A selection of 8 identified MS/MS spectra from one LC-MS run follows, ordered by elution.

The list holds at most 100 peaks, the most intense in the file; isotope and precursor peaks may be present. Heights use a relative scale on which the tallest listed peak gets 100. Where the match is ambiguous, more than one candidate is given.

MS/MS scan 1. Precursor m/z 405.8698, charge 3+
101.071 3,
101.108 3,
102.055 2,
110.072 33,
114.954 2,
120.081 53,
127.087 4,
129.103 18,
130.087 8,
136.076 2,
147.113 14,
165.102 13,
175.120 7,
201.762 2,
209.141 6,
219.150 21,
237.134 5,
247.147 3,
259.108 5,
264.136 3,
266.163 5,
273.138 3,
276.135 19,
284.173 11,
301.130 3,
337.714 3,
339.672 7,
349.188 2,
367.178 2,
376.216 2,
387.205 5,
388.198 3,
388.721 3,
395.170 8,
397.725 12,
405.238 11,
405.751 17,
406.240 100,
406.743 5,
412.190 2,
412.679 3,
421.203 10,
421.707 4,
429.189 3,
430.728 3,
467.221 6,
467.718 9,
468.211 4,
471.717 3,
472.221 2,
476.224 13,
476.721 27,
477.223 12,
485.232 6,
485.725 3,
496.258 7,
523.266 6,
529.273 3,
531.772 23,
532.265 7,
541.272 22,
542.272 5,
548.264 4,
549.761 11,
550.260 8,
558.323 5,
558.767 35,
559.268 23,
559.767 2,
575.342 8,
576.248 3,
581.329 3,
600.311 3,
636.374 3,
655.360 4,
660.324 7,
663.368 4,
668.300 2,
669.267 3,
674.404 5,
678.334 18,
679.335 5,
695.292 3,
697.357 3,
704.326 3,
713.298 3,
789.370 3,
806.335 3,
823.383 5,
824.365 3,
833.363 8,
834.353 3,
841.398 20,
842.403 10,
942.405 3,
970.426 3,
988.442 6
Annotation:
147.113 → y1+
284.173 → y2+
541.272 → y5+
678.334 → y6+
339.672 → y6++
841.398 → y7+
421.203 → y7++
485.232 → y8++
558.767 → y9++
247.147 → b2+
129.103 → y1-H2O+
130.087 → y1-NH3+
266.163 → y2-H2O+
467.221 → y4-NH3+
523.266 → y5-H2O+
660.324 → y6-H2O+
823.383 → y7-H2O+
824.365 → y7-NH3+
476.224 → y8-H2O++
476.721 → y8-NH3++
549.761 → y9-H2O++
219.150 → a2+
276.135 → FQ internal
301.130 → YH internal
395.170 → HGAE internal
429.189 → QYH internal
101.071 → immonium Q
101.108 → immonium K
102.055 → immonium E
110.072 → immonium H
120.081 → immonium F
136.076 → immonium Y
421.707 → y7++ M+1
477.223 → y8-NH3++ M+1
542.272 → y5+ M+1
550.260 → y9-H2O++ M+1
559.268 → y9++ M+1
559.767 → y9++ M+2
679.335 → y6+ M+1
842.403 → y7+ M+1
Leading candidate: VFQYHGAEHK (firm)
Formula: C56H78N16O15; Measured neutral mass: 1214.588 Da; Order not fixed by the main ion series: G6-E8

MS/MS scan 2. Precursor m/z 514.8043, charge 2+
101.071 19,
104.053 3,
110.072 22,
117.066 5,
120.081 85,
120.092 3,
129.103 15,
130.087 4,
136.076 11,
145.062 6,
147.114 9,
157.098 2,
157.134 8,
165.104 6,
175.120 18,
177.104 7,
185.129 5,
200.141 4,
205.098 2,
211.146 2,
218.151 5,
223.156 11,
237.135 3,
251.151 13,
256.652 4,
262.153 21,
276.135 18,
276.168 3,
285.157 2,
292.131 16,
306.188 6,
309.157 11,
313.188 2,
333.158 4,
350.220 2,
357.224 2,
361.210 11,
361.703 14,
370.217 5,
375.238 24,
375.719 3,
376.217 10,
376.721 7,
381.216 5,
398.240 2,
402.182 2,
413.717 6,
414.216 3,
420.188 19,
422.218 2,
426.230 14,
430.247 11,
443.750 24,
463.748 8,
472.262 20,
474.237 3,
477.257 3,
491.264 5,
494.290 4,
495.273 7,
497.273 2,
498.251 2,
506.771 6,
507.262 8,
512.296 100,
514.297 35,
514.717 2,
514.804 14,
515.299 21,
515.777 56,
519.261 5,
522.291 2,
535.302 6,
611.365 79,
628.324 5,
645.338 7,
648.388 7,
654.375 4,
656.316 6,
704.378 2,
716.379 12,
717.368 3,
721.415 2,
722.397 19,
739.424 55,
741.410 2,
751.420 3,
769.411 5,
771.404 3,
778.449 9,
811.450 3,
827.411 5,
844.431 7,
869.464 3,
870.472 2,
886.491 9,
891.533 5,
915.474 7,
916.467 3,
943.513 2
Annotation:
147.114 → y1+
218.151 → y2+
381.216 → y3+
778.449 → y7+
891.533 → y8+
251.151 → b2+
422.218 → b4+
535.302 → b5+
648.388 → b6+
811.450 → b7+
129.103 → y1-H2O+
130.087 → y1-NH3+
200.141 → y2-H2O+
223.156 → a2+
514.804 → p++
110.072 → immonium H
136.076 → immonium Y
Leading candidate: HLGNILYAK (good)
Formula: C48H77N13O12; Measured neutral mass: 1027.594 Da; Order not fixed by the main ion series: G3-N4
Probable co-eluting peptide: SGFQVHLSR, charge 2, m/z 515.78; its peaks: b2+ 145.062, y1+ 175.120, y2+ 262.153, b3+ 292.131, y3+ 375.238, b4+ 420.188, y4+ 512.296, b5+ 519.261, y5+ 611.365, b6+ 656.316, y6+ 739.424, y7+ 886.491, y8+ 943.513

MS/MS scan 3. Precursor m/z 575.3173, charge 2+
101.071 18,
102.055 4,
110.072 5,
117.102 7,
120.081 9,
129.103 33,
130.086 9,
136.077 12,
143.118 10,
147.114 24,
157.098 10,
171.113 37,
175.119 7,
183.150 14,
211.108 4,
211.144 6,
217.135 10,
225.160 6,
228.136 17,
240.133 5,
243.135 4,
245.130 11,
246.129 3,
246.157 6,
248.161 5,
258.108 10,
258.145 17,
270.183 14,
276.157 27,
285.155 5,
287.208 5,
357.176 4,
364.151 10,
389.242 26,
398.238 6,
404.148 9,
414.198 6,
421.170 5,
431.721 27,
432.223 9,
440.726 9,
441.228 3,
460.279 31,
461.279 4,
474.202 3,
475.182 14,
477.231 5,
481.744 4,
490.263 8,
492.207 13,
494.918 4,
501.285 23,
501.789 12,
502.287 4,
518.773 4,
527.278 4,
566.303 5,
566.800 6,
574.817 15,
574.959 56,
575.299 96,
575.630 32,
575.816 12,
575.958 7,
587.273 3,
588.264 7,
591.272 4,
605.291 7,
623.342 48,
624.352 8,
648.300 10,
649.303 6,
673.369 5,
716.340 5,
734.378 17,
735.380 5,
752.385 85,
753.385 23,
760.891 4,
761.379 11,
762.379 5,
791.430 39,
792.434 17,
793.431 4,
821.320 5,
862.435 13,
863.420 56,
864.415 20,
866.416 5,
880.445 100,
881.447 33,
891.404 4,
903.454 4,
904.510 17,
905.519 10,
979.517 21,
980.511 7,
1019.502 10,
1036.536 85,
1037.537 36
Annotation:
147.114 → y1+
276.157 → y2+
389.242 → y3+
460.279 → y4+
623.342 → y5+
752.385 → y6+
880.445 → y7+
440.726 → y7++
979.517 → y8+
490.263 → y8++
1036.536 → y9+
518.773 → y9++
171.113 → b2+
270.183 → b3+
398.238 → b4+
761.379 → b7+
129.103 → y1-H2O+
130.086 → y1-NH3+
258.145 → y2-H2O+
734.378 → y6-H2O+
862.435 → y7-H2O+
863.420 → y7-NH3+
431.721 → y7-H2O++
481.744 → y8-NH3++
1019.502 → y9-NH3+
143.118 → a2+
566.303 → p-H2O++
566.800 → p-NH3++
157.098 → GV internal
228.136 → VQ internal
243.135 → IE internal
258.108 → QE internal
285.155 → GVQ internal
357.176 → VQE internal
364.151 → EYA internal
414.198 → GVQE internal
492.207 → QEYA internal
101.071 → immonium Q
102.055 → immonium E
136.077 → immonium Y
432.223 → y7-H2O++ M+1
441.228 → y7++ M+1
461.279 → y4+ M+1
735.380 → y6-H2O+ M+1
753.385 → y6+ M+1
762.379 → b7+ M+1
881.447 → y7+ M+1
1037.537 → y9+ M+1
Leading candidate: LGVQEYAIEK (good)
Formula: C52H84N12O17; Measured neutral mass: 1148.620 Da; Order not fixed by the main ion series: none

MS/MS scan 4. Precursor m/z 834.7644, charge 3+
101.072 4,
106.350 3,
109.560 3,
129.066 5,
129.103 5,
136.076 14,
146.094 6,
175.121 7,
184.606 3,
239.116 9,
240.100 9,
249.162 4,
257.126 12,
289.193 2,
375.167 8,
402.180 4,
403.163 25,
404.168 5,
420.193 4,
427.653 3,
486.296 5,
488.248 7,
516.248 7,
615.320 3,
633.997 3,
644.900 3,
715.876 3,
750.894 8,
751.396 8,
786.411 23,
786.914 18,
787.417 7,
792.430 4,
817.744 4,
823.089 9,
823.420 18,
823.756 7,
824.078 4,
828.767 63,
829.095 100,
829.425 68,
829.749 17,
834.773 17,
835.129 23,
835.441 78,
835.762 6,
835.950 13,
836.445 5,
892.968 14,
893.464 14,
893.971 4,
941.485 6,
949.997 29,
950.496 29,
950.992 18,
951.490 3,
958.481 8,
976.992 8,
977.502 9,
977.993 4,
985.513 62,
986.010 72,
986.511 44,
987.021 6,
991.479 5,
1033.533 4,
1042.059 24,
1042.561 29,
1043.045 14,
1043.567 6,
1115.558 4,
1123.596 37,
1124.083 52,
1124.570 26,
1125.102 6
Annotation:
175.121 → y1+
486.296 → y8++
750.894 → y13++
786.411 → y14++
892.968 → y16++
949.997 → y17++
985.513 → y18++
1042.059 → y19++
1123.596 → y20++
257.126 → b2+
420.193 → b3+
941.485 → y17-NH3++
976.992 → y18-NH3++
1033.533 → y19-NH3++
239.116 → b2-H2O+
240.100 → b2-NH3+
402.180 → b3-H2O+
403.163 → b3-NH3+
516.248 → b4-NH3+
101.072 → a1+
828.767 → p-H2O+++
834.773 → p+++
136.076 → immonium Y
404.168 → b3-NH3+ M+1
751.396 → y13++ M+1
786.914 → y14++ M+1
787.417 → y14++ M+2
829.095 → p-H2O+++ M+1
829.425 → p-H2O+++ M+2
893.464 → y16++ M+1
893.971 → y16++ M+2
950.496 → y17++ M+1
950.992 → y17++ M+2
951.490 → y17++ M+3
977.502 → y18-NH3++ M+1
986.010 → y18++ M+1
986.511 → y18++ M+2
1042.561 → y19++ M+1
Leading candidate: QQYIANNVAAAEEERKQAEALR (good)
Formula: C105H172N34O37; Measured neutral mass: 2501.271 Da; Order not fixed by the main ion series: N7-V8, A10-E14, R15-L21

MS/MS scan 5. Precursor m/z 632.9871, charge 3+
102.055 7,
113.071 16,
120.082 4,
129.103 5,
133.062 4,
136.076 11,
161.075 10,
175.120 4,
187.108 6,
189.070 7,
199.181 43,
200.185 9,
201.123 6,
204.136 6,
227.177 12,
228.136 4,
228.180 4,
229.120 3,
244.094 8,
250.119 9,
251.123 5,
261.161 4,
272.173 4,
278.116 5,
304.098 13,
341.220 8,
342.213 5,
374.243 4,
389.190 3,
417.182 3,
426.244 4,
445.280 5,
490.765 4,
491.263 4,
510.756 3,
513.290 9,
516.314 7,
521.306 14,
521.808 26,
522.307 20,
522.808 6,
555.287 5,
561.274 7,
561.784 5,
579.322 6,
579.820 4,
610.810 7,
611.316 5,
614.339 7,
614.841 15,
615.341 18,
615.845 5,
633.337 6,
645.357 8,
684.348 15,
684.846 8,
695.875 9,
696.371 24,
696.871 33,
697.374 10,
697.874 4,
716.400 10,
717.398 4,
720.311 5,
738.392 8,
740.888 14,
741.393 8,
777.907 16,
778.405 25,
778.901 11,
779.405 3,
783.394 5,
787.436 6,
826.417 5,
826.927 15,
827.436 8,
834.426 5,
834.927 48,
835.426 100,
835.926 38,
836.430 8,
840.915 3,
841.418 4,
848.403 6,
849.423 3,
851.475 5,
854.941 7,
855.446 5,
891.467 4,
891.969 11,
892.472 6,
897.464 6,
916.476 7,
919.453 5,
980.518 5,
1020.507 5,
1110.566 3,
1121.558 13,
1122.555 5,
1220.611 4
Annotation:
175.120 → y1+
720.311 → y6+
848.403 → y7+
919.453 → y8+
1020.507 → y9+
510.756 → y9++
1121.558 → y10+
561.274 → y10++
1220.611 → y11+
610.810 → y11++
684.348 → y12++
740.888 → y13++
854.941 → y15++
189.070 → b2+
304.098 → b3+
417.182 → b4+
826.417 → b15++
161.075 → a2+
389.190 → a4+
102.055 → immonium E
120.082 → immonium F
611.316 → y11++ M+1
684.846 → y12++ M+1
741.393 → y13++ M+1
855.446 → y15++ M+1
1122.555 → y10+ M+1
Leading candidate: GMDIIFVTTAKTDEEAR (firm)
Formula: C81H133N21O29S; Measured neutral mass: 1895.939 Da; Order not fixed by the main ion series: G1-M2, T12-E15

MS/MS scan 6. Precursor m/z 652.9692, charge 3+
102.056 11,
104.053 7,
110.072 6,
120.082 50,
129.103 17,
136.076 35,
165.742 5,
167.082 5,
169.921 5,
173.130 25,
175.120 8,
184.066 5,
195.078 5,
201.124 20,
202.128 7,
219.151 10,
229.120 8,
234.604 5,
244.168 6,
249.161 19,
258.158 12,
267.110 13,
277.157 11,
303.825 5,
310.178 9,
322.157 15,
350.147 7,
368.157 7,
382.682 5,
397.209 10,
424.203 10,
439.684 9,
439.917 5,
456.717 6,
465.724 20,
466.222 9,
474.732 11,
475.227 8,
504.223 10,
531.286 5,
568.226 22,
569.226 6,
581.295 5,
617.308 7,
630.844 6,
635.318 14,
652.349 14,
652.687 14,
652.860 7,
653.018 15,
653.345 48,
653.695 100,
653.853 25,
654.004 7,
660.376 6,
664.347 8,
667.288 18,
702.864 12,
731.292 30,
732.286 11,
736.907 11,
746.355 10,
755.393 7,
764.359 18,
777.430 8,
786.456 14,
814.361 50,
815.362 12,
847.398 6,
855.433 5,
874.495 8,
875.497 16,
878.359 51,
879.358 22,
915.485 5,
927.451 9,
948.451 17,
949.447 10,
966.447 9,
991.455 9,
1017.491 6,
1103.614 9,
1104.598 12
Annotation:
175.120 → y1+
322.157 → y2+
568.226 → y4+
731.292 → y5+
878.359 → y6+
439.684 → y6++
991.455 → y7+
267.110 → b2+
368.157 → b3+
635.318 → b6+
764.359 → b7+
382.682 → b7++
966.447 → b9+
258.158 → y2-CH4SO+
667.288 → y5-CH4SO+
814.361 → y6-CH4SO+
927.451 → y7-CH4SO+
350.147 → b3-H2O+
504.223 → b5-H2O+
617.308 → b6-H2O+
746.355 → b7-H2O+
847.398 → b8-H2O+
424.203 → b8-H2O++
948.451 → b9-H2O+
474.732 → b9-H2O++
102.056 → a1+
397.209 → PGLE internal
104.053 → immonium M
110.072 → immonium H
120.082 → immonium F
136.076 → immonium Y
569.226 → y4+ M+1
815.362 → y6-CH4SO+ M+1
879.358 → y6+ M+1
949.447 → b9-H2O+ M+1
Leading candidate: EHTPGLETTIFYMDM[Oxidation]R (firm)
Formula: C85H129N21O28S2; Measured neutral mass: 1955.886 Da; Order not fixed by the main ion series: E1-H2, P4-L6, M13-D14

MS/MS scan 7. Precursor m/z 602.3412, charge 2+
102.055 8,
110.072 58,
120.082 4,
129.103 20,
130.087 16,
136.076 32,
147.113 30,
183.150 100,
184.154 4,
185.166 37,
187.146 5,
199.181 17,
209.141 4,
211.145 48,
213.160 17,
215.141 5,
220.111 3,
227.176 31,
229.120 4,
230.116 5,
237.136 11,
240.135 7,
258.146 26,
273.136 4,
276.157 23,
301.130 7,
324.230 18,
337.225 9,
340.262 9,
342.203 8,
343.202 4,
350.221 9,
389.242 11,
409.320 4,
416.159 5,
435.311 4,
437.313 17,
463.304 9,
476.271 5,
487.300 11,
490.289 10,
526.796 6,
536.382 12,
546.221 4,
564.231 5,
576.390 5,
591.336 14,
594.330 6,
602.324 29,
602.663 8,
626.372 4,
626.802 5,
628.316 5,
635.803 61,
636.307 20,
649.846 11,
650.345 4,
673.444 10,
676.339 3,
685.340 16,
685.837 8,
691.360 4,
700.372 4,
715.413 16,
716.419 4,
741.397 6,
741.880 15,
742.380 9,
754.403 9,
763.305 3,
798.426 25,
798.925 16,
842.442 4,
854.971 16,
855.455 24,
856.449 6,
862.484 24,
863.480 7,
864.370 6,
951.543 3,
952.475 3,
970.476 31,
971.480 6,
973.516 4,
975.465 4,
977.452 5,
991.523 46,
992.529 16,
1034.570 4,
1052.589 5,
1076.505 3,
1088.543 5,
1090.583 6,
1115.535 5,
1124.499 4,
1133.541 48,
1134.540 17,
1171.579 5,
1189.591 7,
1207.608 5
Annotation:
487.300 → y4+
715.413 → y6+
862.484 → y7+
991.523 → y8+
1090.583 → y9+
213.160 → b2+
342.203 → b3+
973.516 → y8-H2O+
185.166 → a2+
102.055 → immonium E
120.082 → immonium F
716.419 → y6+ M+1
863.480 → y7+ M+1
992.529 → y8+ M+1
Leading candidate: LVEFIDLQAR (good)
Formula: C55H90N14O16; Measured neutral mass: 1202.668 Da; Order not fixed by the main ion series: I5-D6, L7-R10

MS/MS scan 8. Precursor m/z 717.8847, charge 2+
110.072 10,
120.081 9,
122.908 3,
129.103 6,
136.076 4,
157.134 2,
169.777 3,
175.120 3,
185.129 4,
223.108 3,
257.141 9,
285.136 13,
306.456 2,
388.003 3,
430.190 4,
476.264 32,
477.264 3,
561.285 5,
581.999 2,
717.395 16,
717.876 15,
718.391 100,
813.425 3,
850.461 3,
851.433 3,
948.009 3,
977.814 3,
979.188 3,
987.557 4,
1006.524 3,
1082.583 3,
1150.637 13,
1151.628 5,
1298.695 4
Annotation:
175.120 → y1+
476.264 → y4+
1150.637 → y10+
285.136 → b2+
561.285 → b4+
430.190 → b3-H2O+
257.141 → a2+
110.072 → immonium H
120.081 → immonium F
136.076 → immonium Y
477.264 → y4+ M+1
Leading candidate: HFYLLGLDPGFR (good)
Formula: C70H99N17O16; Measured neutral mass: 1433.755 Da; Order not fixed by the main ion series: H1-F2, Y3-L4, L5-D8, P9-F11

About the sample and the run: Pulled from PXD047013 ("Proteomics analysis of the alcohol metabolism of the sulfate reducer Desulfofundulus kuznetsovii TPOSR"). The material is from Desulfofundulus sp. TPOSR. The study asks which enzymes a newly isolated thermophilic sulfate reducer uses to oxidise methanol, since its methyl transferase operon is incomplete. Cells were grown with sulfate and methanol, ethanol or lactate as electron donor, in medium with or without cobalt and vitamin B12, and whole-cell proteomes were compared by label-free quantification. Conditions of this sample: strain: TPOSR (DSM 110707); genome: GCF_011393055.1; material: cells; treatment: lactate (20 mM) as electron donor; time: mid-exponential phase. The protease here was trypsin. Precursors were fragmented using HCD; instrument: Orbitrap Exploris 480.